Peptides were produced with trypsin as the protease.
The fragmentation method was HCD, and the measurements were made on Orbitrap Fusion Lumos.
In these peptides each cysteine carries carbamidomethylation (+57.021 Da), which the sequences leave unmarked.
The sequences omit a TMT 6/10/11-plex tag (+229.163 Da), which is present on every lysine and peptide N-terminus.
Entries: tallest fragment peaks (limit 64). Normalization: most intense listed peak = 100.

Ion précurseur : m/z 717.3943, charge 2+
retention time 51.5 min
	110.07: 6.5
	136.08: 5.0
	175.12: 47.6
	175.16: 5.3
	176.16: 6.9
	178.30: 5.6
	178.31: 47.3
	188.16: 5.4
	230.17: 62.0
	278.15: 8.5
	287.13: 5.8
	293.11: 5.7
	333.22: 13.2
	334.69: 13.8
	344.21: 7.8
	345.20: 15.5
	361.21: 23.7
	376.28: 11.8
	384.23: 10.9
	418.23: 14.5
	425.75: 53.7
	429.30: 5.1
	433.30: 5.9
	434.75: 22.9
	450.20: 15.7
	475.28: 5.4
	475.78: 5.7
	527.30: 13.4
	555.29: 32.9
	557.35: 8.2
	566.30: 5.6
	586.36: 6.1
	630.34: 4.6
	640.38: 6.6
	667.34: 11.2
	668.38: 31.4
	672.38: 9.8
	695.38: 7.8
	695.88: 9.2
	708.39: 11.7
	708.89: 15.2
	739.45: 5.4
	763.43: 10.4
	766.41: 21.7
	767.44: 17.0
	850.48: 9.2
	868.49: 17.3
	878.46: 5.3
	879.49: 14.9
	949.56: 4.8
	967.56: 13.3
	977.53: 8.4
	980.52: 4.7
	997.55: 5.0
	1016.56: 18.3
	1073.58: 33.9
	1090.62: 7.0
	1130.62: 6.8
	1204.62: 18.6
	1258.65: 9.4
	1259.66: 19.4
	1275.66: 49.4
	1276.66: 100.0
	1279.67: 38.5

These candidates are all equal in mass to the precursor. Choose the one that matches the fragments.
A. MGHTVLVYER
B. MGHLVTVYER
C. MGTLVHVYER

Option: B; peptide: MGHLVTVYER.

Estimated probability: 0.99
Fragment ions:
175.12  y1
566.30  y4
667.34  y5
766.41  y6
879.49  y7
1016.56  y8
1073.58  y9
361.21  b1
418.23  b2
555.29  b3
668.38  b4
767.44  b5
384.23  b5++
868.49  b6
434.75  b6++
967.56  b7
1130.62  b8
1259.66  b9
630.34  b9++
287.13  y2-NH3
450.20  y3-NH3
850.48  b6-H2O
425.75  b6-H2O++
949.56  b7-H2O
475.28  b7-H2O++
333.22  a1
527.30  a3
640.38  a4
739.45  a5
708.39  p-H2O++
293.11  internal YE
110.07  immonium H
136.08  immonium Y
230.17  whole tag
475.78  b7-H2O++ isotope
708.89  p-H2O++ isotope